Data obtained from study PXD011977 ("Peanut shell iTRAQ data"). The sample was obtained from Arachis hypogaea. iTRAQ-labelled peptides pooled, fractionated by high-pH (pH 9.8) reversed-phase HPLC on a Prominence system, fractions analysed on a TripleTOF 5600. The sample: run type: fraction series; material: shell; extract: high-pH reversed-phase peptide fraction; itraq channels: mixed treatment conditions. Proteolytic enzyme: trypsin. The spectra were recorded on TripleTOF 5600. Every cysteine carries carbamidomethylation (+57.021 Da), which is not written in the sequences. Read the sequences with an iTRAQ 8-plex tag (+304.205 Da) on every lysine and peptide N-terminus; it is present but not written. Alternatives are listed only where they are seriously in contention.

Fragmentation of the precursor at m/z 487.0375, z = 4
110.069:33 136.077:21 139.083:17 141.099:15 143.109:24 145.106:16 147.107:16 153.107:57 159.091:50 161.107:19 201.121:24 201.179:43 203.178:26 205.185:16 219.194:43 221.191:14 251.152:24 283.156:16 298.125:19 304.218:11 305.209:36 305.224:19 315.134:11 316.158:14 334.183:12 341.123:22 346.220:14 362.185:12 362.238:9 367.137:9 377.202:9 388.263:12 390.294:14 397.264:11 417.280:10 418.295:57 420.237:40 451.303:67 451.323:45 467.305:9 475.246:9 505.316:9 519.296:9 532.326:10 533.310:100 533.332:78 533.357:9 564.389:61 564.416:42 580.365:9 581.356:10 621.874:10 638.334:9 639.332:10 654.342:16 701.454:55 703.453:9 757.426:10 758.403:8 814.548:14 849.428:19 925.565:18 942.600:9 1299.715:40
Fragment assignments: y1 +K at 451.323, y2 +L at 564.389, y3 +H at 701.454, y4 +L at 814.548, y5 +Q at 942.600, y7++ +NW at 621.874, y8 +G at 1299.715, b1 +L at 418.295, b2 +D at 533.332, b4 +IG at 703.453, y5-NH3 at 925.565, a1 at 390.294, a2 at 505.316, Imm-H at 110.069, Imm-W at 159.091, cleaved tag at 305.209
Top hit: LDIGNWQLHLK
Assignment confidence: 0.99
Modifications: only the fixed ones
Chemical formula: C76[13C]14H145N23[15N]2O22
Monoisotopic mass: 1944.1406 Da
Explained intensity: 36%
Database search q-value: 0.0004
Order not shown by the fragments: N5-W6